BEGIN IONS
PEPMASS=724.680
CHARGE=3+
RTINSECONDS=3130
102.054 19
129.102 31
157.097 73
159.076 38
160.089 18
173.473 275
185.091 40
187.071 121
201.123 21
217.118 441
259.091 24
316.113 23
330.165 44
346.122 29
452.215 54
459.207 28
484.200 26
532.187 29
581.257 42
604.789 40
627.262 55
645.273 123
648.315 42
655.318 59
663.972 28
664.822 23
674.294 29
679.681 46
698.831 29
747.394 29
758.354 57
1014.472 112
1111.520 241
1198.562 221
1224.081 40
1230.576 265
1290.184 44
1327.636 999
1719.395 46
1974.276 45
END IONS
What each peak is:
217.12 → y2
648.32 → y6
747.39 → y7
1230.58 → y11
1327.64 → y12
187.07 → b2
316.11 → b3
532.19 → b5
645.27 → b6
758.35 → b7
102.05 → y1-H2O
655.32 → y12-H2O++
698.83 → y13-H2O++
627.26 → b6-H2O
159.08 → a2
157.10 → int(SP-CO)
185.09 → int(SP)
201.12 → int(IS)
259.09 → int(EE)
330.17 → int(TDL)
346.12 → int(ETD)
452.22 → int(PPQE)
459.21 → int(ETDL)
484.20 → int(PQEE)
581.26 → int(PPQEE)
Top candidate: GEETDLISPPQEEVKSSEPT
Confidence in the match: high
Mods: none | Molecular formula: C91H146N22O39 | Matched intensity: 69% | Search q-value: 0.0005 | From protein: Trans-Golgi network integral membrane protein 2 (TGOLN2, O43493) | Location: 299-318 | Species: Homo sapiens | Precursor neutral mass: 2171.018 Da | Order taken from the database: G1-E2, T4-D5, P10-E13, K15-E18, P19-T20

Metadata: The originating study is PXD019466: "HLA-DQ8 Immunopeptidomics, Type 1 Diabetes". The origin of the sample is Homo sapiens. Sample conditions: material: B lymphoblastoid cells (EBV-transformed), HLA-DQ8 immunopurified peptides; extract: anti-HLA-DQ immunoaffinity, acid elution. The peptides under study were measured in the absence of a protease digestion step. Instrument for these spectra: Orbitrap Fusion.